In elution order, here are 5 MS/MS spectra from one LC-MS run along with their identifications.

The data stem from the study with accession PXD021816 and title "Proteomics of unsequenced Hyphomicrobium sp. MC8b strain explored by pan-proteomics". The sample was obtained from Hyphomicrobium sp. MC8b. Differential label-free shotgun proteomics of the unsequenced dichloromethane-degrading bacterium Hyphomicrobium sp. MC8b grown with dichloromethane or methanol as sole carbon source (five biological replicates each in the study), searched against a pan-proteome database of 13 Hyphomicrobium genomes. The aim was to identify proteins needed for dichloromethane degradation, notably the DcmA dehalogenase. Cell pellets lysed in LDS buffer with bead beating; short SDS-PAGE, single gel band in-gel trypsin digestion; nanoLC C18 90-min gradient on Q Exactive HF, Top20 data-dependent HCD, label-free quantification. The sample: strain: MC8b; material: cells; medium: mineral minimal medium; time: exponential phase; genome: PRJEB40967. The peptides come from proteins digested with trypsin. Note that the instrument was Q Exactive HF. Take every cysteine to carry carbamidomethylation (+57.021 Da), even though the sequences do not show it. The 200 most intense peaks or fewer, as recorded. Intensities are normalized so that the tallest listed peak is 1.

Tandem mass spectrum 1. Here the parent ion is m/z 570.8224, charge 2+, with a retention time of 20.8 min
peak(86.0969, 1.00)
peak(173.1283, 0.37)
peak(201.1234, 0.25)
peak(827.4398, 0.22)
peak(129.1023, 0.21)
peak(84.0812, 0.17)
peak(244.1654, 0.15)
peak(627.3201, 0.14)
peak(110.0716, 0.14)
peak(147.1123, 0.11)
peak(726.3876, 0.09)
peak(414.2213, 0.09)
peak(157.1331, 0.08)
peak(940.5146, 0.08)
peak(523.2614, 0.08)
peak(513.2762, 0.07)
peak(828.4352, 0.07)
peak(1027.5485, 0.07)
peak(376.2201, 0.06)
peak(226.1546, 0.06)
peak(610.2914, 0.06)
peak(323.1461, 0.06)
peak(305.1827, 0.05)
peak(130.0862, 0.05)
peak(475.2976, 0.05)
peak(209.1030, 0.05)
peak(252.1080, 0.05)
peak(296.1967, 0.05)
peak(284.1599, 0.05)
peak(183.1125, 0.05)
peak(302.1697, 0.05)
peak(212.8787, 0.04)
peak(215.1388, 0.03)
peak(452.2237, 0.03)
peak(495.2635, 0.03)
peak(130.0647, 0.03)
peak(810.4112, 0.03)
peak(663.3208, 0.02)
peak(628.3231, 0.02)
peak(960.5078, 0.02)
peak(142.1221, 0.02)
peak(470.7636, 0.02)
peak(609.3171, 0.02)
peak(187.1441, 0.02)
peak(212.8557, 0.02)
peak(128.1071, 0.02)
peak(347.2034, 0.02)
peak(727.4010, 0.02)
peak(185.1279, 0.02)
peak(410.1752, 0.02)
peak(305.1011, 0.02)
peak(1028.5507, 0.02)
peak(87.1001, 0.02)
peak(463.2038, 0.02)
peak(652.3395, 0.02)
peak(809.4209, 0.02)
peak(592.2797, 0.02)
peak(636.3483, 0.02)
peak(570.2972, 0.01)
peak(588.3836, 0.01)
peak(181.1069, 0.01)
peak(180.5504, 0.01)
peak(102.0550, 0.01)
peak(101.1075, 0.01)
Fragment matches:
mz,ion
84.0812,Imm-K-NH3
86.0969,Imm-L/I
87.1001,Imm-L/I M+1
101.1075,Imm-K
110.0716,Imm-H
129.1023,y_1-H2O
130.0862,y_1-NH3
147.1123,y_1
173.1283,a_2
181.1069,internal HA-CO
183.1125,b_2-H2O
187.1441,internal IT-CO
201.1234,b_2
209.1030,internal HA
215.1388,internal IT
252.1080,internal NH
284.1599,internal SIT-H2O
296.1967,b_3-H2O
302.1697,internal SIT
305.1827,y_3
323.1461,internal NHA
376.2201,y_4
410.1752,internal NHAS
414.2213,y_8(2+)
452.2237,internal TVNH
470.7636,y_9(2+)
495.2635,y_5-H2O
513.2762,y_5
609.3171,y_6-H2O
610.2914,y_6-NH3
627.3201,y_6
628.3231,y_6 M+1
726.3876,y_7
809.4209,y_8-H2O
810.4112,y_8-NH3
827.4398,y_8
940.5146,y_9
1027.5485,y_10
1028.5507,y_10 M+1
Peptide call: ISITVNHASAK (99%)
Theoretical neutral mass: 1139.6299 Da | Precursor error: +0.3 ppm | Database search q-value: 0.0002 | Precursor neutral mass: 1139.630 Da

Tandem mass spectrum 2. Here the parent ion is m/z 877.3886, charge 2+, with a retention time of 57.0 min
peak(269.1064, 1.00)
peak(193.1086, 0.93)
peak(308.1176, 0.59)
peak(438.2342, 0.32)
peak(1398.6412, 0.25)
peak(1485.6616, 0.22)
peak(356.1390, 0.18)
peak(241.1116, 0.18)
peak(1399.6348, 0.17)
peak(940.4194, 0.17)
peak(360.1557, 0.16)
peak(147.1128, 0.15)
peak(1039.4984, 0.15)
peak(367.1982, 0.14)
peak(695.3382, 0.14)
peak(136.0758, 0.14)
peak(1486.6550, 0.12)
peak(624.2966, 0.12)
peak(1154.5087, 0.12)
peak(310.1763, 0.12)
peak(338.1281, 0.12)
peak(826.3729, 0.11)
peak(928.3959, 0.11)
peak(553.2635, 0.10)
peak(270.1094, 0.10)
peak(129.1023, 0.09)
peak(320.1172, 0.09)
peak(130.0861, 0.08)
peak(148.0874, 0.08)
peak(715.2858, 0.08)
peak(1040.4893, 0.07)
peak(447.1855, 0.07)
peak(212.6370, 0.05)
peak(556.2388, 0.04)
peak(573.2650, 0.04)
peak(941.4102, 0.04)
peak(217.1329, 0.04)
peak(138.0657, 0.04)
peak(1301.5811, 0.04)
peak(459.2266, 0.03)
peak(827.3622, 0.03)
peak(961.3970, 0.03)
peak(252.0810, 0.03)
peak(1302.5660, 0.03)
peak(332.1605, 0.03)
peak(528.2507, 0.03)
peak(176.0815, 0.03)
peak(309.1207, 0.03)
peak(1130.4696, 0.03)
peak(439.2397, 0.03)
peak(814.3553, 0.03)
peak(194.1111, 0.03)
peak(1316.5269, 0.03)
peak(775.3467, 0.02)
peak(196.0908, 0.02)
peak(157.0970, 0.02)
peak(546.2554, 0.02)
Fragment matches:
mz,ion
129.1023,y_1-H2O
130.0861,y_1-NH3
136.0758,Imm-Y
147.1128,y_1
241.1116,a_2
269.1064,b_2
270.1094,b_2 M+1
310.1763,y_2
332.1605,internal SPF
338.1281,b_3-H2O
356.1390,b_3
360.1557,internal PFD
367.1982,y_3
438.2342,y_4
439.2397,y_4 M+1
447.1855,internal SPFD
459.2266,internal PFDV
553.2635,y_5
573.2650,internal PFDVN
624.2966,y_6
695.3382,y_7
715.2858,b_6
814.3553,b_7
826.3729,y_8
928.3959,b_8
940.4194,y_9
1039.4984,y_10
1130.4696,b_10
1154.5087,y_11
1301.5811,y_12
1316.5269,b_12
1398.6412,y_13
1399.6348,y_13 M+1
1485.6616,y_14
1486.6550,y_14 M+1
Peptide call: HMSPFDVNMAADAGYK (99%)
Theoretical neutral mass: 1752.7600 Da | Precursor error: +1.5 ppm | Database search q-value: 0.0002 | Precursor neutral mass: 1752.763 Da

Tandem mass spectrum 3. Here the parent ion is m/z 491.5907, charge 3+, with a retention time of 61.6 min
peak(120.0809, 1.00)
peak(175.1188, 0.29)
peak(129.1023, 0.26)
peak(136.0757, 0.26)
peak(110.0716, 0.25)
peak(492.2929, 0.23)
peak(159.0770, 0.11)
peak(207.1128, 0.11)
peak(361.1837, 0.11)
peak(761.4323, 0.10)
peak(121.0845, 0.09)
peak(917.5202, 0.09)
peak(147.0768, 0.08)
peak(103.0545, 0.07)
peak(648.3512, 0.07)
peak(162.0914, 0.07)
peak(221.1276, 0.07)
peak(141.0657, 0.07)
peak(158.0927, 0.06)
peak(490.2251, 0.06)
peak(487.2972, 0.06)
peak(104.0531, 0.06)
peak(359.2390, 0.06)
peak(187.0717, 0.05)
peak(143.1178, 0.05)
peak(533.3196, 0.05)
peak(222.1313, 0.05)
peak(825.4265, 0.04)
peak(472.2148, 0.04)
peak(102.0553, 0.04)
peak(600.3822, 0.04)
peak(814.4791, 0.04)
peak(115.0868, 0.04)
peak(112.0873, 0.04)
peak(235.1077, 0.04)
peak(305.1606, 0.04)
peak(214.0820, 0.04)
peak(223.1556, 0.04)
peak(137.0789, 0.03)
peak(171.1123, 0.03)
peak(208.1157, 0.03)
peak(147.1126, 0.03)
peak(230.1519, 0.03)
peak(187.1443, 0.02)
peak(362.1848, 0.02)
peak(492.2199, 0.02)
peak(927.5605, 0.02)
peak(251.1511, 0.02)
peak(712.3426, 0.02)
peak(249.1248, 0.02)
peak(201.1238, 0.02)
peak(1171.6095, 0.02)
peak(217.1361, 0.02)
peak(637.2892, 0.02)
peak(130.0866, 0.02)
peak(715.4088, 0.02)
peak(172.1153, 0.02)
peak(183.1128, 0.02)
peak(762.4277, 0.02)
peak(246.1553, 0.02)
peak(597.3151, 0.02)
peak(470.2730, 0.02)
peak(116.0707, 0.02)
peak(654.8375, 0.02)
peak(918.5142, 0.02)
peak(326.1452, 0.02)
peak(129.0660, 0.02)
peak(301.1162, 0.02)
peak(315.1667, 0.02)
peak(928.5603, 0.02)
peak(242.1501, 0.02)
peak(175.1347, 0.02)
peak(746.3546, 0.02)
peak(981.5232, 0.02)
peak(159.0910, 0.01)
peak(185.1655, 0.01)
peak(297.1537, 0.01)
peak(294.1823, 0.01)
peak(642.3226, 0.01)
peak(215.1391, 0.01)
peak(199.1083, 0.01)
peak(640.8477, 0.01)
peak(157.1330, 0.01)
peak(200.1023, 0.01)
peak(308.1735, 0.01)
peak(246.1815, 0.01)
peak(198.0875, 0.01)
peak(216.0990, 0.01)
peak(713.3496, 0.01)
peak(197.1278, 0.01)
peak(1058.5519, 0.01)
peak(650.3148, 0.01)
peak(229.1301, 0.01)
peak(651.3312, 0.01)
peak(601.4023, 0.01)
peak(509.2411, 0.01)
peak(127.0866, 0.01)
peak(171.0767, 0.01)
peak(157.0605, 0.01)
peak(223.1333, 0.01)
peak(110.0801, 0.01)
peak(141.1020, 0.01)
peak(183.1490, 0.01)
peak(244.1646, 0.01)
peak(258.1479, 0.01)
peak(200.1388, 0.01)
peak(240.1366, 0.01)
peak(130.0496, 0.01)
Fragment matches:
mz,ion
104.0531,Imm-M
112.0873,Imm-R-NH3
120.0809,Imm-F
121.0845,Imm-F M+1
158.0927,y_1-NH3
175.1188,y_1
207.1128,a_2
208.1157,a_2 M+1
235.1077,b_2
315.1667,internal SGLG
533.3196,y_4-CH4SO
597.3151,y_4
654.8375,y_12-NH3(2+)
712.3426,y_5
713.3496,y_5 M+1
761.4323,y_6-CH4SO
825.4265,y_6
917.5202,y_8-CH4SO
981.5232,y_8
Peptide call: FSSGLGVLDFM[Oxidation]KR (95%)
Theoretical neutral mass: 1471.7493 Da | Precursor error: +0.6 ppm | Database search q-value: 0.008 | Precursor neutral mass: 1471.750 Da

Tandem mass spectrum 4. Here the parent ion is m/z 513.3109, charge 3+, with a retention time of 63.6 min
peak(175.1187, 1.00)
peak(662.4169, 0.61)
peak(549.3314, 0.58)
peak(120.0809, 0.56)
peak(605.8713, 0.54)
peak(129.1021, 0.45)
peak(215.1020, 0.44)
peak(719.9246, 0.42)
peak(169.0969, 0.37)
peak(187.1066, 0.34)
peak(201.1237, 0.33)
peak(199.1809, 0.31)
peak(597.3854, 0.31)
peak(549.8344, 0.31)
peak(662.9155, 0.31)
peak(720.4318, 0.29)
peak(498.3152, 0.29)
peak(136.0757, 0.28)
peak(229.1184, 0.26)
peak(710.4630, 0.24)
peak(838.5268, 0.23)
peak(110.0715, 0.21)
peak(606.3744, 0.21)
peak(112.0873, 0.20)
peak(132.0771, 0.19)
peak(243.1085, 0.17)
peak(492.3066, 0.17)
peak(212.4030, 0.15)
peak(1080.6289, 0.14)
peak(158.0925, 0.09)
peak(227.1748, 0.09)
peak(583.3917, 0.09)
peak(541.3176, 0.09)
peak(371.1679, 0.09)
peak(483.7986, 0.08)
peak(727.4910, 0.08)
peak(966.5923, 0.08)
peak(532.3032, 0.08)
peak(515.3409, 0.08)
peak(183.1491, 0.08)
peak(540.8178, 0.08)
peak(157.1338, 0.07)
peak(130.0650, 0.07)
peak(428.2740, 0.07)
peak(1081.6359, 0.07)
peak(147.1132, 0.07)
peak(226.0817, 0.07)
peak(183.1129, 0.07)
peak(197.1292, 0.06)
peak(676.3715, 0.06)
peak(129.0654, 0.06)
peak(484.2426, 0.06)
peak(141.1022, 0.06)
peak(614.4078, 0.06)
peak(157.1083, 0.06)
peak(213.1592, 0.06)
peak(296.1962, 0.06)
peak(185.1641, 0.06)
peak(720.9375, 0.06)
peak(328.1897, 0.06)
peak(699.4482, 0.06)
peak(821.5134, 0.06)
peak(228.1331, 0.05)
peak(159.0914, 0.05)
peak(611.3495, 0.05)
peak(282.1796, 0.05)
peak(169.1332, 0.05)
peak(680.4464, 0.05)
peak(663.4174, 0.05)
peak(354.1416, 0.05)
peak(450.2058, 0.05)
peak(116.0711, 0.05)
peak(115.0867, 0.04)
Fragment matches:
mz,ion
112.0873,Imm-R-NH3
157.1083,y_1-H2O
158.0925,y_1-NH3
175.1187,y_1
185.1641,internal LV-CO
187.1066,a_2
199.1809,internal LL-CO
201.1237,internal DL-CO
213.1592,internal LV
215.1020,b_2
227.1748,internal LL
228.1331,internal LN
229.1184,internal DL
243.1085,internal NQ
328.1897,b_3
371.1679,internal NQQ
428.2740,y_7(2+)
483.7986,y_8-NH3(2+)
492.3066,y_8(2+)
498.3152,y_4-NH3
515.3409,y_4
540.8178,y_9-NH3(2+)
541.3176,y_9-NH3(2+) M+1
549.3314,y_9(2+)
549.8344,y_9(2+) M+1
597.3854,y_5-NH3
605.8713,y_10(2+)
606.3744,y_10(2+) M+1
614.4078,y_5
662.4169,y_11(2+)
662.9155,y_11(2+) M+1
663.4174,y_11(2+) M+2
710.4630,y_6-NH3
719.9246,y_12(2+)
720.4318,y_12(2+) M+1
720.9375,y_12(2+) M+2
727.4910,y_6
838.5268,y_7-NH3
966.5923,y_8-NH3
1080.6289,y_9-NH3
1081.6359,y_9-NH3 M+1
Peptide call: VDLLNQQLVALRR (99%)
Theoretical neutral mass: 1536.9100 Da | Precursor error: +0.6 ppm | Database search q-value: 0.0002 | Precursor neutral mass: 1536.911 Da

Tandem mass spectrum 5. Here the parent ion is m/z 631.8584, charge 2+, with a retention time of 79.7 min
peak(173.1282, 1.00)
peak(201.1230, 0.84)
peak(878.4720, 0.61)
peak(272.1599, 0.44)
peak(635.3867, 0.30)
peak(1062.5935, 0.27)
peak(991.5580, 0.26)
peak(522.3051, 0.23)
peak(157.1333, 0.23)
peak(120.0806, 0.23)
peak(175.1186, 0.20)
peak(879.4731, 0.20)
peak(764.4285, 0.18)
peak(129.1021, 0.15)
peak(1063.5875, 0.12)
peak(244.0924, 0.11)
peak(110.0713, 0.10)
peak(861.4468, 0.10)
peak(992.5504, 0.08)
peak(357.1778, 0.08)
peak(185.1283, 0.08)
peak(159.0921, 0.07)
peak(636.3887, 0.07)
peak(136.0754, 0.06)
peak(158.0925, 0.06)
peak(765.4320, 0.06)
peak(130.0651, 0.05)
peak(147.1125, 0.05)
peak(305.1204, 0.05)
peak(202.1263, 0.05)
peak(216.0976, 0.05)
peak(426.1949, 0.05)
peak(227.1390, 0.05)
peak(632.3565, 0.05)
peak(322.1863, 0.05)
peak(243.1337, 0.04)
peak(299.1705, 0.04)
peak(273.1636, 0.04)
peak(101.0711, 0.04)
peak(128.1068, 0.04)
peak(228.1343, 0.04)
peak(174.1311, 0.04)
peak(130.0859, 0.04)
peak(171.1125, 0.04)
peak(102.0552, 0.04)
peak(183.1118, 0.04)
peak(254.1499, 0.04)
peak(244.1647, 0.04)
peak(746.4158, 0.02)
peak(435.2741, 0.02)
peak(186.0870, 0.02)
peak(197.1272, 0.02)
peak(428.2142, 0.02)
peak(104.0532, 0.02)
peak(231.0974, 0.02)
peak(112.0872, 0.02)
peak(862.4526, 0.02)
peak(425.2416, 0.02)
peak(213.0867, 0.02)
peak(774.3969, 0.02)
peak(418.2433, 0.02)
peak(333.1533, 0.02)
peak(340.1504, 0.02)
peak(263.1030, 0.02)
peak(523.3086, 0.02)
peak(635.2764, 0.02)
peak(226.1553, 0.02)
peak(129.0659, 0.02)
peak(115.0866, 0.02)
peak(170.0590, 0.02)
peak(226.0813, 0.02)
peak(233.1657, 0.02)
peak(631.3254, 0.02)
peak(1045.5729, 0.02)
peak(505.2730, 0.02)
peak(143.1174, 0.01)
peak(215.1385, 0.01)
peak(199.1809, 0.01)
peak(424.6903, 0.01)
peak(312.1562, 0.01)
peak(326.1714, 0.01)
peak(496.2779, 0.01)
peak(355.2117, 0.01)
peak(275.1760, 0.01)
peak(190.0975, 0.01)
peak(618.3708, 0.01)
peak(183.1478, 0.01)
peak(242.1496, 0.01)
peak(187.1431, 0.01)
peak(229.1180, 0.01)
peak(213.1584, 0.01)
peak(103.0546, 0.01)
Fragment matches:
mz,ion
102.0552,Imm-E
112.0872,Imm-R-NH3
120.0806,Imm-F
157.1333,internal LA-CO
158.0925,y_1-NH3
173.1282,a_2
174.1311,a_2 M+1
175.1186,y_1
183.1118,b_2-H2O
185.1283,internal LA
201.1230,b_2
202.1263,b_2 M+1
215.1385,internal EI-CO
216.0976,internal NE-CO
226.0813,internal NE-H2O
228.1343,internal IN
243.1337,internal EI
244.0924,internal NE
244.1647,a_3
254.1499,b_3-H2O
272.1599,b_3
273.1636,b_3 M+1
299.1705,internal AIN
322.1863,y_2
357.1778,internal INE
418.2433,y_3-NH3
428.2142,internal AINE
435.2741,y_3
496.2779,y_8(2+)
505.2730,y_4-NH3
522.3051,y_4
523.3086,y_4 M+1
635.3867,y_5
636.3887,y_5 M+1
746.4158,y_6-H2O
764.4285,y_6
765.4320,y_6 M+1
861.4468,y_7-NH3
862.4526,y_7-NH3 M+1
878.4720,y_7
879.4731,y_7 M+1
991.5580,y_8
1045.5729,y_9-NH3
1062.5935,y_9
1063.5875,y_9 M+1
Peptide call: SLAINEISLFR (99%)
Theoretical neutral mass: 1261.7030 Da | Precursor error: -0.6 ppm | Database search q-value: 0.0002 | Precursor neutral mass: 1261.702 Da